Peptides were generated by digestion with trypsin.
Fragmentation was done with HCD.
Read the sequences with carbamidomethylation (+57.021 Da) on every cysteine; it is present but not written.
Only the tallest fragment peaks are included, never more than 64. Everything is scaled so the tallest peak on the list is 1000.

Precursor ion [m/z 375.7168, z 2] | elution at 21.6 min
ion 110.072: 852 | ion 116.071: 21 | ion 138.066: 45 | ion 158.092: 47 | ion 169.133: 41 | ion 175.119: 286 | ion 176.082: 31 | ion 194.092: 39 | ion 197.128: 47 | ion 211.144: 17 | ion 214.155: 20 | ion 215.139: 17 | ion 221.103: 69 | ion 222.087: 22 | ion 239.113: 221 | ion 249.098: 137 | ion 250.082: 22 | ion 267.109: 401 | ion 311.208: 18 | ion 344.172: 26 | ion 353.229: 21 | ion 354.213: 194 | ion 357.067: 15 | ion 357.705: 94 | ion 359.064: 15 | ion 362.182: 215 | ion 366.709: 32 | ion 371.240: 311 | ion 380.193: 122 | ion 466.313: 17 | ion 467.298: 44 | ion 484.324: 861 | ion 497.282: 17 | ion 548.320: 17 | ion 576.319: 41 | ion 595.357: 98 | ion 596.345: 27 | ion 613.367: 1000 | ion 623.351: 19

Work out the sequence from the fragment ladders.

Since the precursor at m/z 375.7168 has charge 2+, its neutral mass is 749.419 Da.

y ions, from the C-terminus, starting at water plus a proton (19.018):
y1 175.119: +156.101 = R
y3 371.240: +196.121 = perhaps P + V (order unknown)
y4 484.324: +113.084 = L/I
y5 613.367: +129.043 = E
Remaining mass between the last y ion and MH+: 137.06 = H

For the b series, read from the N-terminus and start from a proton (1.007):
b2 267.109: +266.102 = perhaps E + H (order unknown)
b3 380.193: +113.084 = L/I
b5 576.319: +196.126 = perhaps P + V (order unknown)
Subtract the last b ion from the whole peptide (MH+, less water): 156.10 = R

These singly charged ions give only part of the sequence: HEL(196.126 Da)R. L stands for leucine or isoleucine, which have the same mass.

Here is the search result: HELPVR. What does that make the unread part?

196.126: PV, 196.121 by calculation
Its calculated mass is 749.418 Da, and the precursor gives 749.419.

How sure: fairly confident
Peak assignments: 110.07 = immonium H; 158.09 = y1-NH3; 169.13 = PV-CO internal; 175.12 = y1; 197.13 = PV internal; 211.14 = LP internal; 239.11 = a2; 249.10 = b2-H2O; 267.11 = b2; 353.23 = y3-H2O; 354.21 = y3-NH3; 362.18 = b3-H2O; 366.71 = parent-H2O^2; 371.24 = y3; 380.19 = b3; 466.31 = y4-H2O; 467.30 = y4-NH3; 484.32 = y4; 548.32 = a5; 576.32 = b5; 595.36 = y5-H2O; 596.35 = y5-NH3; 613.37 = y5